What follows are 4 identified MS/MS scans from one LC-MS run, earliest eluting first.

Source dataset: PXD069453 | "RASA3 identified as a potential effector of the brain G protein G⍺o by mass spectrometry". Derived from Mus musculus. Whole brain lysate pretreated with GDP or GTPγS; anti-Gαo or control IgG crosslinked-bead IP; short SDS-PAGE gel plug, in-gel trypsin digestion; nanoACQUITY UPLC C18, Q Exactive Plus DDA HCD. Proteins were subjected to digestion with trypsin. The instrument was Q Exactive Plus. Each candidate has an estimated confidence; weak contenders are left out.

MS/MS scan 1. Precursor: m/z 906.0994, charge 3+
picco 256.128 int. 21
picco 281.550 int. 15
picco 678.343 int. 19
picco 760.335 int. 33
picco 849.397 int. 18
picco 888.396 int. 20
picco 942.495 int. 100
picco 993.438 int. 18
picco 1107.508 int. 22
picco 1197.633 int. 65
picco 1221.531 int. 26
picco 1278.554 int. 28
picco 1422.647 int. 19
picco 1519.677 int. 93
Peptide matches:
  KSTGQLNVNPGTPGSGGGGGGSGNTTTAER [90%]
Share of listed intensity explained: 89%
Bond coverage: 8 of 29
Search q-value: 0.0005
Residues the ladder does not order: K1-N9, P10-T12, G14-S15, G19-S22, G23-N24, T25-R30
Fragment matches: b9 942.50; y18 1519.68; b12 1197.63; y18(2+) 760.34; y15 1278.55; y14 1221.53; y12 1107.51; PGT internal 256.13; y17 1422.65; y6 678.34; y8 849.40

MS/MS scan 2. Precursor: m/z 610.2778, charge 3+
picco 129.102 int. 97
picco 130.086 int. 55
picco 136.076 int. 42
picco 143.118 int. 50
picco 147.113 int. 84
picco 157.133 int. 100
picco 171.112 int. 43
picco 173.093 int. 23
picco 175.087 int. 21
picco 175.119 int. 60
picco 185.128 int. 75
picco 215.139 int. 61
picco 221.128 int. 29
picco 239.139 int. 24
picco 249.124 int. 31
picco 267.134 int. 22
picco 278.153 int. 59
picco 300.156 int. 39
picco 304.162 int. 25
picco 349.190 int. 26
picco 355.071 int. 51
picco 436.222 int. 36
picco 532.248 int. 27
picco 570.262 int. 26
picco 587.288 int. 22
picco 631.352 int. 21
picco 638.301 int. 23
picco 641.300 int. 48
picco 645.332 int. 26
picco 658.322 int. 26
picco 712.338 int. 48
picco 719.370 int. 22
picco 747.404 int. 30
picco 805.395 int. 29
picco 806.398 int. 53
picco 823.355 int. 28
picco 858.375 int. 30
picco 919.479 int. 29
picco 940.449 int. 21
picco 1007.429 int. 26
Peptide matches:
  LAEQAERYDDMASAMK [90%]
Share of listed intensity explained: 39%
Bond coverage: 7 of 15
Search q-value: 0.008
Residues the ladder does not order: E3-D10, M11-A12
Fragment matches: a2 157.13; y1-H2O 129.10; y1 147.11; b2 185.13; y2 278.15; y1-NH3 130.09; imm Y 136.08; y4 436.22; y15(2+) 858.38; y3 349.19; y6 638.30

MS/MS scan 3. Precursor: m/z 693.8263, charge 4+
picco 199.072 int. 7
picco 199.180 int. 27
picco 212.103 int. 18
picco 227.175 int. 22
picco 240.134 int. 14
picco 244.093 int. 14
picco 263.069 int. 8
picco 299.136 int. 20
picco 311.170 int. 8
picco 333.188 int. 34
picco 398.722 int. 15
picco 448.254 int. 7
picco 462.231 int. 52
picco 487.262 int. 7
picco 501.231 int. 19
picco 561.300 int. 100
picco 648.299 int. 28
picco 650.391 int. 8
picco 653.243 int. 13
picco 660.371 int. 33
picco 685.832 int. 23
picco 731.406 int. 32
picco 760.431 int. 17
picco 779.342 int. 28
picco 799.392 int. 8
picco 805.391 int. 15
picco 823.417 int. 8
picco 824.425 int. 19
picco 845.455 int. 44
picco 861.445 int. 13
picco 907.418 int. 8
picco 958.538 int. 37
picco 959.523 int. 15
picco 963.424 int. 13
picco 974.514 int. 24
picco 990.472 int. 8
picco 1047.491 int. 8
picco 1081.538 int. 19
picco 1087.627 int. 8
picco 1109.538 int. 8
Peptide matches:
  KQEDFMTTM(+15.99)DANEEKINAVVETGR [90%]
Share of listed intensity explained: 56%
Bond coverage: 10 of 23
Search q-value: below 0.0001
Residues the ladder does not order: K1-D4, T7-K15, T22-R24
Fragment matches: y5 561.30; y4 462.23; y8 845.46; y9 958.54; y3 333.19; y6 660.37; y7 731.41; b6 779.34; b5 648.30; b4 501.23; NE internal 244.09; b2-NH3 240.13; b8-H2O 963.42; M(+15.99)D internal 263.07

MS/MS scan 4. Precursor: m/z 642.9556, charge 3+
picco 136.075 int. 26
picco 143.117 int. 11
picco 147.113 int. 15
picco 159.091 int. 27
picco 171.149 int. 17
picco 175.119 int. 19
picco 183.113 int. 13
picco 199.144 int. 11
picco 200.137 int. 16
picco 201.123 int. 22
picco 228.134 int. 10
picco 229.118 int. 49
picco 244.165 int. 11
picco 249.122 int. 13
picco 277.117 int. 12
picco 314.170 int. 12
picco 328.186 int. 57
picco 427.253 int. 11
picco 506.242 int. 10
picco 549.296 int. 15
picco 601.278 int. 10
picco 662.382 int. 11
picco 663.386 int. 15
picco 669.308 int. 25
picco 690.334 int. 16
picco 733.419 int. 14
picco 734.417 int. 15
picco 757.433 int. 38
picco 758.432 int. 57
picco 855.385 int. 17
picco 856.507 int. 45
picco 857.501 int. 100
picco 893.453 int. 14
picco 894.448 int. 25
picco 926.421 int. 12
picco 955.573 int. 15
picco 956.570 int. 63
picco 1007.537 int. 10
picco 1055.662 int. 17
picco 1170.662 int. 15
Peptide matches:
  TEEQIAAEEAWYETEK [90%]
Share of listed intensity explained: 16%
Bond coverage: 6 of 15
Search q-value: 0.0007
Residues the ladder does not order: T1-I5, A6-E9, E13-E15
Fragment matches: imm W 159.09; imm Y 136.08; y5 669.31; y6 855.39; y1 147.11; y7 926.42; b5 601.28; y4 506.24